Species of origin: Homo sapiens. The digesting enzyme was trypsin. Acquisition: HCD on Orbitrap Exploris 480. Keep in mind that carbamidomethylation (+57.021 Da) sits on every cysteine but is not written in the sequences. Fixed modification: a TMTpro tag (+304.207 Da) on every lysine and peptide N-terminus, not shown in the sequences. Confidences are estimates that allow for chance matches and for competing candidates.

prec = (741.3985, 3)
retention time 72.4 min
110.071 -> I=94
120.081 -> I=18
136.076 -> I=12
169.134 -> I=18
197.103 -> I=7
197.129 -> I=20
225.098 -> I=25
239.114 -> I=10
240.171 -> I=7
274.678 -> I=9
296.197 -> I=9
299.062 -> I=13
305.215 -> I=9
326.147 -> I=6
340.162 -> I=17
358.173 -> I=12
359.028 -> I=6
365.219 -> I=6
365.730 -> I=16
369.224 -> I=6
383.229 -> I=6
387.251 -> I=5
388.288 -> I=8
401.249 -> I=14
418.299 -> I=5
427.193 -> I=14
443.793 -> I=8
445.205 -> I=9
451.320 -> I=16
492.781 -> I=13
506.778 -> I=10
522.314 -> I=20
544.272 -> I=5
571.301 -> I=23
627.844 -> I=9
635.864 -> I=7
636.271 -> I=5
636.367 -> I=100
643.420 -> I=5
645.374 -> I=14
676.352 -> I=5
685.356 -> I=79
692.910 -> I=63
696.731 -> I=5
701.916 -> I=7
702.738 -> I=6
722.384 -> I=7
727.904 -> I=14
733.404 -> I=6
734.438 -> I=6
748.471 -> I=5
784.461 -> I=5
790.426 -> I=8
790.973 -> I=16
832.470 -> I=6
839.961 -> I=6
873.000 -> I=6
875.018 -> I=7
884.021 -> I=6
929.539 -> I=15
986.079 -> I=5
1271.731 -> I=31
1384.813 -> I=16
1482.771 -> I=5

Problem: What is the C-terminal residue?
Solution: T, threonine.

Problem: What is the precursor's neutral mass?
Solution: From (m/z − 1.00728) × 3 we get 2221.174 Da.

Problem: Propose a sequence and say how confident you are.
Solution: SRLS[Phospho]AIEIDIPVVSHTT - 0.85 or S[Phospho]RLSAIEIDIPVVSHTT - 0.10

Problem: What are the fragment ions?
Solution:
- 636.367: b9-98^2
- 110.071: H immonium
- 685.356: b9^2
- 692.910: b10-98^2
- 1271.731: b9-98
- 225.098: int(SH)
- 571.301: b7^2
- 197.129: int(PV)
- 522.314: b7-98^2
- 169.134: int(PV-28)
- 340.162: y3-18
- 1384.813: b10-98
- 365.730: b4-98^2
- 790.973: b12-98^2
- 401.249: b5-98^2
- 427.193: y4-18
- 358.173: y3
- 506.778: b6^2
- 239.114: int(HT)
- 445.205: y4
- 627.844: b8^2
- 274.678: b2^2
- 305.215: intact tag
- 296.197: int(PVV)
- 790.426: b11^2
- 197.103: int(SH-28)
- 722.384: y7-18
- 884.021: b14-98^2
- 326.147: int(SHT)
- 383.229: int(PVVS)
- 839.961: b12^2
- 676.352: b9-18^2
- 544.272: y5
- 643.420: b3-18

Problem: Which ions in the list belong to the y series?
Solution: y3, y4 and y5.

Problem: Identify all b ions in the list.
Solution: b2, b6, b7, b8, b9, b11 and b12.

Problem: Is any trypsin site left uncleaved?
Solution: Number missed: 1, directly after R2.